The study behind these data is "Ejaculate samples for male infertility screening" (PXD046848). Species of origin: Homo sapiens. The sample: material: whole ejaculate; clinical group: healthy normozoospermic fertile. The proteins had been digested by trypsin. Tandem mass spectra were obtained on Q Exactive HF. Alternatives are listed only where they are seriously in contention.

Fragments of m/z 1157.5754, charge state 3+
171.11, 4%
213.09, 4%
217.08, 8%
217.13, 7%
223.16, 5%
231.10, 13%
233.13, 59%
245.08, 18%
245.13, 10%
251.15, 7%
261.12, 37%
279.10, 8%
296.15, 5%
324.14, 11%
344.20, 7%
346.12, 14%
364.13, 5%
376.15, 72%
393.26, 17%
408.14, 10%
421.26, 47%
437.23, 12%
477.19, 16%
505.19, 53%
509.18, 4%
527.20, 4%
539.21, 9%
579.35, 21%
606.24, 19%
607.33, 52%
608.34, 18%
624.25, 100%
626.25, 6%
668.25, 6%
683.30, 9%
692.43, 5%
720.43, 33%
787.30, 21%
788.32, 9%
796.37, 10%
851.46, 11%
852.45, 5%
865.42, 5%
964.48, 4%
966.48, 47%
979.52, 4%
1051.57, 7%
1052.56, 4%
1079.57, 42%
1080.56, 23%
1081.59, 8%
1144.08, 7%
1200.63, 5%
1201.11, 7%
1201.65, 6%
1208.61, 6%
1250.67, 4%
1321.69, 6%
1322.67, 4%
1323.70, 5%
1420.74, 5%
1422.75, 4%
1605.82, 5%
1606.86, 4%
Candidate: AVIHWIMDIPFVLSANLHGGDLVANYPYDET
Estimated confidence: high
Modified residues: none | Monoisotopic mass: 3469.7017 Da | Precursor mass error: +0.8 ppm | Share of listed intensity explained: 80% | Backbone bonds with an ion: 15 of 30 | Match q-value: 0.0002 | Protein: Carboxypeptidase E (CPE, P16870) | Protein positions: 231-261 | Species: Homo sapiens | Observed mass: 3469.704 Da
Assignments: [(171.11, "b2"), (217.08, "internal DE-CO"), (217.13, "internal PF-CO"), (223.16, "internal IH-CO"), (231.10, "y2-H2O"), (233.13, "internal YP-CO"), (245.08, "internal DE"), (245.13, "internal PF"), (251.15, "internal IH"), (261.12, "internal YP"), (279.10, "internal YD"), (296.15, "internal HW-CO"), (324.14, "internal HW"), (344.20, "internal PFV"), (346.12, "y3-H2O"), (364.13, "y3"), (376.15, "internal PYD"), (393.26, "a4"), (408.14, "internal YDE"), (421.26, "b4"), (437.23, "internal IHW"), (505.19, "internal PYDE"), (509.18, "y4-H2O"), (527.20, "y4"), (539.21, "internal YPYD"), (606.24, "y5-H2O"), (607.33, "b5"), (624.25, "y5"), (720.43, "b6"), (787.30, "y6"), (851.46, "b7"), (966.48, "b8"), (1051.57, "a9"), (1079.57, "b9"), (1144.08, "b21++"), (1200.63, "b22++"), (1323.70, "b11"), (1422.75, "b12")]